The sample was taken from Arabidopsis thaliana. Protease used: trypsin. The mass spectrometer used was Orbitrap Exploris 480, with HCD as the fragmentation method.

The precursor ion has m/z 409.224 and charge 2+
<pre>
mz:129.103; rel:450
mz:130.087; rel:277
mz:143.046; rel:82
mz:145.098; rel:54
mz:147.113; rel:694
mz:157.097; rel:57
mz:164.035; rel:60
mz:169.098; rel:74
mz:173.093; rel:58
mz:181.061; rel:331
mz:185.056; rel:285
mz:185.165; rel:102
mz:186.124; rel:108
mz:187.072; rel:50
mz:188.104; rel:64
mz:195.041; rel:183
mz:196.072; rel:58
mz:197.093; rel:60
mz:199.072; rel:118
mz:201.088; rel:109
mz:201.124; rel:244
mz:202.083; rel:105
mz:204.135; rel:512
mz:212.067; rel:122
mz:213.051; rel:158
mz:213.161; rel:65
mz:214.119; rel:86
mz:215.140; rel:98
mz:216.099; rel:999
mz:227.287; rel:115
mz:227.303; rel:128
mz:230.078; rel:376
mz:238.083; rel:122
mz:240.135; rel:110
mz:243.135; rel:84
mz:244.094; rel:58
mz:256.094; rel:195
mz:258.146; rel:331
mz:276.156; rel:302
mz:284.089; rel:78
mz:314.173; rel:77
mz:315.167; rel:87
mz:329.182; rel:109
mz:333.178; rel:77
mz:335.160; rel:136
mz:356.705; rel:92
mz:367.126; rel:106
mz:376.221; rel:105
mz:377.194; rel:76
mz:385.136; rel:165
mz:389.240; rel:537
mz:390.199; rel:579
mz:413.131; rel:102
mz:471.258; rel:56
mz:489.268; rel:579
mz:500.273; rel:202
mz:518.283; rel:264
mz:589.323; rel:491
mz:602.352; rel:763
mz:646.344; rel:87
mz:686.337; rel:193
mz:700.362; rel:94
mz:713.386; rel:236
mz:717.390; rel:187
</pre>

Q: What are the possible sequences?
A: SQIVGEGK 0.99

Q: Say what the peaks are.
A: 147.113: y1, 204.135: y2, 333.178: y3, 390.199: y4, 489.268: y5, 602.352: y6, 216.099: b2, 329.182: b3, 129.103: y1-H2O, 130.087: y1-NH3, 186.124: y2-H2O, 315.167: y3-H2O, 471.258: y5-H2O, 713.386: y7-NH3, 356.705: y7-H2O²⁺, 199.072: b2-NH3, 188.104: a2, 157.097: internal VG, 185.165: internal IV-CO, 187.072: internal GE, 213.161: internal IV, 244.094: internal GEG

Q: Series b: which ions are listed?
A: b2 and b3.

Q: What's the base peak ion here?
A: The identity of the m/z 216.099 peak is b2: the first 2 residues (SQ), charge 1+.

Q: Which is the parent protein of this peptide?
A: Nucleosome assembly protein 1;1 (NAP1;1, Q9SZI2), residues 354 to 361 (other genes whose proteins hold it: 4).